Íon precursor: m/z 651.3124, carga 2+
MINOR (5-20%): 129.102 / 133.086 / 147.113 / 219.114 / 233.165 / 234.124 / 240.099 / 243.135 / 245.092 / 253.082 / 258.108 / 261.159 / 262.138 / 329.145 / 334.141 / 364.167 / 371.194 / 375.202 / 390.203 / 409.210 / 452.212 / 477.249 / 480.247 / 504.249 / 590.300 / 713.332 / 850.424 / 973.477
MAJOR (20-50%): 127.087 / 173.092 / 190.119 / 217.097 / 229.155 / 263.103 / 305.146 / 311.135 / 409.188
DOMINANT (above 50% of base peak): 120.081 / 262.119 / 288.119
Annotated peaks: Imm-F (120.081) | y1-H2O+ (129.102) | y1+ (147.113) | y2+ (262.138) | y3+ (409.210) | y4+ (480.247) | y5-H2O+ (590.300)
Best match: (+43.01)-FNFLEQAFDK
How sure: moderate
Lower-ranked matches: FNFLEQAFDK(+43.01), very low
From protein: BTB/POZ domain-containing protein KCTD12 (KCTD12, Q96CX2)
Species: Homo sapiens
Precursor neutral mass: 1300.610 Da

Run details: The analysed material came from Homo sapiens. Conditions of this sample: clinical group: histologically normal; time: adult; material: monocytes; extract: basic reversed-phase peptide fractionation; method: basic reversed-phase fractionation, LTQ Orbitrap Elite; fraction: 21. The peptides result from digestion with trypsin. Ions fragmented via HCD.